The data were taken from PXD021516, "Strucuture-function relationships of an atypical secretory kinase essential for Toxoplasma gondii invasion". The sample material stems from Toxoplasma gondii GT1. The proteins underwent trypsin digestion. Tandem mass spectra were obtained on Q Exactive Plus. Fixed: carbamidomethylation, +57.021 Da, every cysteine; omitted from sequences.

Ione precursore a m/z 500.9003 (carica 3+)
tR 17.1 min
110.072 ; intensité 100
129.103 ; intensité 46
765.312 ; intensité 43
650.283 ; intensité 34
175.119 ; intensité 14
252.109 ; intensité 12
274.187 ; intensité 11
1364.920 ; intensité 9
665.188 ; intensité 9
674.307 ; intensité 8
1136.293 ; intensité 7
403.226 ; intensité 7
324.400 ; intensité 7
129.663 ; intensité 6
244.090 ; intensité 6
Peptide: HNLNEKDSCEVR [high]
PTMs: only the fixed ones; Intensity explained: 71%; From protein: RNA recognition motif-containing protein (TGGT1_265530, A0A125YR61); Residues: 256-267; Organism: Toxoplasma gondii
Peak identities:
H immonium	110.072
y6	765.312
y5	650.283
y1	175.119
b2	252.109
y2	274.187
y3	403.226
int NE	244.090